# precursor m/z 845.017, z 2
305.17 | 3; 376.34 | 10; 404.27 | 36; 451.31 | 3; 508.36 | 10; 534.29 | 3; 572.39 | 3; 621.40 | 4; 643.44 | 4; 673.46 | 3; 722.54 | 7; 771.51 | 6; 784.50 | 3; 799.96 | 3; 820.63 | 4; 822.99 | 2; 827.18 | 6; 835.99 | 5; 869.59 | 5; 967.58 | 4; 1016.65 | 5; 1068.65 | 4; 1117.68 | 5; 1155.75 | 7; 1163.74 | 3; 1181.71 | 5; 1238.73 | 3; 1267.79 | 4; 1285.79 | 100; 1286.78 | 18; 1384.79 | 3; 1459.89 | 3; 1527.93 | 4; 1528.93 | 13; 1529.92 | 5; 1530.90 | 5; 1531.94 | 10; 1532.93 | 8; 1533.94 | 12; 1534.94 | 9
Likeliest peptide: [TMTpro]-VPATFFTLGK[TMTpro]
Confidence: 0.99
Next best: none
Modifications: a TMTpro tag on the N-terminus and a TMTpro tag on K10; Chemical formula: C69[13C]14H131N13[15N]4O19; Monoisotopic mass: 1688.0158 Da; Backbone bonds with an ion: 8 of 9; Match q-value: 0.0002; Residues whose order the peaks leave open: P2-A3
Identified fragments:
a1	376.34
b1	404.27
y1	451.31
y2	508.36
b3	572.39
y3	621.40
y9++	643.44
b4	673.46
y4	722.54
b5	820.63
prec-H2O++	835.99
y5	869.59
b6	967.58
y6	1016.65
b7	1068.65
y7	1117.68
b8-H2O	1163.74
b8	1181.71
b9	1238.73
y9-H2O	1267.79
y9	1285.79
y9 M+1	1286.78

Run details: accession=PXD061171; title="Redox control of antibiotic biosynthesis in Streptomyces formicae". The sample comes from Streptomyces formicae. Sample details: material: whole-cell biomass; medium: SFM agar; time: 5 days growth. Cleaved with trypsin. MS instrument: Orbitrap Eclipse | fragmentation: CID. Fragment masses are of low resolution, good to about 0.5 m/z.